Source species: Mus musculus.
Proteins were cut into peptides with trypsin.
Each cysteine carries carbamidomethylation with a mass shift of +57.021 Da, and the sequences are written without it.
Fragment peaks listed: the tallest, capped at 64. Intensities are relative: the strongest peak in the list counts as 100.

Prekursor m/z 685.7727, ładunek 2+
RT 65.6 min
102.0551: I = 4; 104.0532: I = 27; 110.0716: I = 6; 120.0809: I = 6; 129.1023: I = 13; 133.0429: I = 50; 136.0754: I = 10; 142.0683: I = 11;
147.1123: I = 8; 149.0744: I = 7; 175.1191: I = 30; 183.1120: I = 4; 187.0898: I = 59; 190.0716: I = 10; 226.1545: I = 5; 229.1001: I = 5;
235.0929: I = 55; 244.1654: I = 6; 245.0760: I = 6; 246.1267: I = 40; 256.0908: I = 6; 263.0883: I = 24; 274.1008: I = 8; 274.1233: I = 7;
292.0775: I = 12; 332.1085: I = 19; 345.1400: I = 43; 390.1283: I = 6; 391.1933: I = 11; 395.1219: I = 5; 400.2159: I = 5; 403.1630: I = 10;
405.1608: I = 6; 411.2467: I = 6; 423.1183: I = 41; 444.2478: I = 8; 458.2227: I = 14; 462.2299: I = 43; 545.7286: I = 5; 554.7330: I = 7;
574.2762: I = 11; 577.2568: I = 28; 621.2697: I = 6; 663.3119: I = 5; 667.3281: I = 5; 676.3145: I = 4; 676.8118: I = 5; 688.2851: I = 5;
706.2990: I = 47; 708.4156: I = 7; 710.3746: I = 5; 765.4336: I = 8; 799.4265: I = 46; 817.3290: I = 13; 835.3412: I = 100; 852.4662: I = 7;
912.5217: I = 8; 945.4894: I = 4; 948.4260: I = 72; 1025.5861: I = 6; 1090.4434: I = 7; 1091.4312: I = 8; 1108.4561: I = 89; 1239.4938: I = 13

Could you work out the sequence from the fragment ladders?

At charge 2+, a precursor m/z of 685.7727 gives a neutral mass of 1369.531 Da.

For the y series, read from the C-terminus and start from water plus a proton (19.018):
y1 175.1191: +156.1013 = R
y3 391.1933: +216.0742 = a mass that would fit D + T, or E + S
y4 462.2299: +71.0366 = A
y5 577.2568: +115.0269 = D
y6 706.2990: +129.0422 = E
y7 835.3412: +129.0422 = E
y8 948.4260: +113.0848 = L/I
y9 1108.4561: +160.0301 = C(+57.02)
y10 1239.4938: +131.0377 = M
How far from the last y ion to MH+? 131.04 = M

With a proton (1.007) as the starting point, the b ladder from the N-terminus reads:
b2 263.0883: +262.0810 = a mass that would fit D + F, or D + M(+15.99), or M + M
b3 423.1183: +160.0300 = C(+57.02)

What the steps support is MMCLEEDA<216.0742>R; they leave the rest open. Read L as L or I.

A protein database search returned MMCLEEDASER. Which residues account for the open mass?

216.0742 Da is SE, whose residues add up to 216.075.
Whole peptide: calculated 1369.531 Da, measured 1369.531.

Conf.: 0.99
Fragment assignments:
ion	m/z
y1	175.12
y3	391.19
y4	462.23
y5	577.26
y6	706.30
y7	835.34
y8	948.43
y9	1108.46
y9^2+	554.73
y10	1239.49
b2	263.09
b3	423.12
y6-18	688.29
y6-17^2+	345.14
y7-18	817.33
y9-18	1090.44
y9-17	1091.43
y9-18^2+	545.73
b2-18	245.08
a2	235.09
a3	395.12
internal CL-28	246.13
internal DAS-18	256.09
internal DAS	274.10
internal CL	274.12
internal MC	292.08
internal CLE	403.16
internal MCL	405.16
Imm-E	102.06
Imm-M	104.05
Imm-C(cam)	133.04